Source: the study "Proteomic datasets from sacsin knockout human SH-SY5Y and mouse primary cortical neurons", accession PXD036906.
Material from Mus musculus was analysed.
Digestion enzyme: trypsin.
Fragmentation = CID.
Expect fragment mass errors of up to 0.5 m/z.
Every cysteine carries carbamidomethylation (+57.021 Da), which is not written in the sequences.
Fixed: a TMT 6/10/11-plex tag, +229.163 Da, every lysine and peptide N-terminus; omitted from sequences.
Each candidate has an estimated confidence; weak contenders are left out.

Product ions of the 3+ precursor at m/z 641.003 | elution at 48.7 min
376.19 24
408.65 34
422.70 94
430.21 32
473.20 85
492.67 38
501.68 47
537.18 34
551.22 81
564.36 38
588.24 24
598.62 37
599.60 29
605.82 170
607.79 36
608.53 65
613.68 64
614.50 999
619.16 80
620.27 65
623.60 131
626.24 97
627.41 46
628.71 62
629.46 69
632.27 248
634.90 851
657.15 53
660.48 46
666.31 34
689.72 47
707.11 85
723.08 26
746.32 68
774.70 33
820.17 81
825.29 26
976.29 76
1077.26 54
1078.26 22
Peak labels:
ion	m/z
y4	430.21
y7	820.17
y9	976.29
y10	1077.26
y11++	607.79
b4	707.11
b5++	422.70
b6++	473.20
b7++	501.68
b8++	551.22
b10++	689.72
b11++	746.32
b12++	774.70
b13++	825.29
b9-H2O++	623.60
precursor-H2O+++	634.90
y10 isotope	1078.26
Top hit: ACFVHTGVYNLGTPR, probability 0.99
Modifications: only the fixed ones | Intensity explained: 44% | Cleavages seen: 9 of 14 | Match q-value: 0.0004 | Precursor neutral mass: 1919.987 Da | Order taken from the database: A1-V4, Y9-N10, P14-R15